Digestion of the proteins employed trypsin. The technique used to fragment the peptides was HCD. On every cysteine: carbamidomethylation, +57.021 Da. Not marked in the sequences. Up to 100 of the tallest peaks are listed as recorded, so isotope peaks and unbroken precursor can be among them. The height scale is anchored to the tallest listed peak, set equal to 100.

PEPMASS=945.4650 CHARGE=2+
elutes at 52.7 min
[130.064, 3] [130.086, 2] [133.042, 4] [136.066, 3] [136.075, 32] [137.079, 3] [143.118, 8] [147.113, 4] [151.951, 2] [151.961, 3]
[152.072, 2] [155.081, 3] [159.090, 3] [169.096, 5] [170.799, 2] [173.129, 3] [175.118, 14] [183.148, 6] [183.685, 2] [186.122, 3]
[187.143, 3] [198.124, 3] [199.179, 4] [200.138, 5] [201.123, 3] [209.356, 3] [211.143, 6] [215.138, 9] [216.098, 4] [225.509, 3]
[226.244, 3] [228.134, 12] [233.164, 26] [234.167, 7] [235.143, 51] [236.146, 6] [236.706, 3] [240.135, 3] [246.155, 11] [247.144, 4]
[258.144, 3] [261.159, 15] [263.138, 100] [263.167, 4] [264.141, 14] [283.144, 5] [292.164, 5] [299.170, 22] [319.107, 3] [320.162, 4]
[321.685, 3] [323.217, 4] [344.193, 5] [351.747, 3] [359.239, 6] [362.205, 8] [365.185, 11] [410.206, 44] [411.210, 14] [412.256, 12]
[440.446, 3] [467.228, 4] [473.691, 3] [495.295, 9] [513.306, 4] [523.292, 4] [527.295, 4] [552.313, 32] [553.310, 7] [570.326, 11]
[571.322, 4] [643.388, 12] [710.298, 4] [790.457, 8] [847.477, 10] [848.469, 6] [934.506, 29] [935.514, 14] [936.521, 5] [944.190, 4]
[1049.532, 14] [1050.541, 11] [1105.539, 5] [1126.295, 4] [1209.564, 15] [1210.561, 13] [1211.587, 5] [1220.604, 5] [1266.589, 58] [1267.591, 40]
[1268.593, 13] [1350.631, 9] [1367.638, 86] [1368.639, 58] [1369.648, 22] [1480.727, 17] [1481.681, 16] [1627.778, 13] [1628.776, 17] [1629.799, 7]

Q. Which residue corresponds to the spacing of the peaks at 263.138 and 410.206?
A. Spacing 147.068 -> phenylalanine (F), residue mass 147.068.

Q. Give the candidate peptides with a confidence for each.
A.
  YVFITGCDSGFGNLLAR | 99%

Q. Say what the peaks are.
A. 133.04 (imm C(cam)), 136.08 (imm Y), 137.08 (imm Y M+1), 175.12 (y1), 187.14 (internal IT-CO), 200.14 (internal NL-CO), 215.14 (internal IT), 228.13 (internal NL), 233.16 (internal FI-CO), 234.17 (internal FI-CO M+1), 235.14 (a2), 236.15 (a2 M+1), 246.16 (y2), 247.14 (internal VF), 261.16 (internal FI), 263.14 (b2), 264.14 (b2 M+1), 319.11 (internal TGC), 344.19 (internal FIT-H2O), 359.24 (y3), 362.21 (internal FIT), 410.21 (b3), 411.21 (b3 M+1), 412.26 (internal NLLA), 495.30 (a4), 523.29 (b4), 643.39 (y6), 790.46 (y7), 847.48 (y8), 934.51 (y9), 935.51 (y9 M+1), 936.52 (y9 M+2), 1049.53 (y10), 1050.54 (y10 M+1), 1209.56 (y11), 1210.56 (y11 M+1), 1266.59 (y12), 1267.59 (y12 M+1), 1268.59 (y12 M+2), 1367.64 (y13), 1368.64 (y13 M+1), 1369.65 (y13 M+2), 1480.73 (y14), 1627.78 (y15), 1628.78 (y15 M+1)